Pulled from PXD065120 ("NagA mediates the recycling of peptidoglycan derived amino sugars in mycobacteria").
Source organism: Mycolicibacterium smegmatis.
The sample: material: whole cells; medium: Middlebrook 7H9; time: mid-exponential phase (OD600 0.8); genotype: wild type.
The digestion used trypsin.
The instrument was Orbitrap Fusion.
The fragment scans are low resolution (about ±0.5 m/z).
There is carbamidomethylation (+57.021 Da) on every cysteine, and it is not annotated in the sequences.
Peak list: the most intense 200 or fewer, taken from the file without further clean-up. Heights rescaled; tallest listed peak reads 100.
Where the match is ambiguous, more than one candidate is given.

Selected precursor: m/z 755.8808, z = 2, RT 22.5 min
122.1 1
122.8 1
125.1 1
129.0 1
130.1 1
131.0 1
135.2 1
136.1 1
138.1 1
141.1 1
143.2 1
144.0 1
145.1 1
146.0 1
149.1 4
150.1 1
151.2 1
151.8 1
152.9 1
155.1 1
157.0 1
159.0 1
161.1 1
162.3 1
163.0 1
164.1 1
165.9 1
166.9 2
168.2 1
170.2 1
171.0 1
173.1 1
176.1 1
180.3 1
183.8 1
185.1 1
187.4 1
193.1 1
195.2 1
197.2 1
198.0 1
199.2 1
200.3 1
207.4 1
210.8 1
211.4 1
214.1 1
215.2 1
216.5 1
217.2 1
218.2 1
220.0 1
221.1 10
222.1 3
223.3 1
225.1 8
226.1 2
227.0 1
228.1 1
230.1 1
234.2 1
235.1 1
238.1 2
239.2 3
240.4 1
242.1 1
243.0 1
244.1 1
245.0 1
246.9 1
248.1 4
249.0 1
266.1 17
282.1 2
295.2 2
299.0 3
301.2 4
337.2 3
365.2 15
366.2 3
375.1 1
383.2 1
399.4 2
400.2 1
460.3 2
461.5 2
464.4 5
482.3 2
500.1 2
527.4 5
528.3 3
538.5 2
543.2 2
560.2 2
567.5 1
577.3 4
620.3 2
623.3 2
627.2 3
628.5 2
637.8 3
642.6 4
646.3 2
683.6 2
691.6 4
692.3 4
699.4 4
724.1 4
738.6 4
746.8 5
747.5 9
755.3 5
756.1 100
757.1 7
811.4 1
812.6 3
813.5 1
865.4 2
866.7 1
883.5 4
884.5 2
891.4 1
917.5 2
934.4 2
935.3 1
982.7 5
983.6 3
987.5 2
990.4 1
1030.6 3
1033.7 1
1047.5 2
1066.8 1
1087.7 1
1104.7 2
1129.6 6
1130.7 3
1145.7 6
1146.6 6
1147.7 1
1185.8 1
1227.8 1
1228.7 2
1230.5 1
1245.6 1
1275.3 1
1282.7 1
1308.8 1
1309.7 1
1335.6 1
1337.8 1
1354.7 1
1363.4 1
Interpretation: GAHVVLCGAGERER (0.99)
Modified residues: only the fixed ones
Precursor error: +0.0 ppm
Explained intensity: 20%
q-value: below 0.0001
Neutral mass: 1509.747 Da
Stretches of unproven order: G1-A2, C7-A9, G10-E11, R12-R14
Peak identities: 266.1 b3, 365.2 b4, 1146.6 y10, 746.8 precursor-H2O²⁺, 464.4 b5, 248.1 b3-H2O, 577.3 b6, 337.2 a4, 366.2 b4+i, 646.3 y5, 1047.5 y9, 934.4 y8, 865.4 b9, 460.3 y3, 238.1 a3, 129.0 b2, 935.3 y8+i, 1147.7 y10+i, 1245.6 y11, 157.0 y1-H2O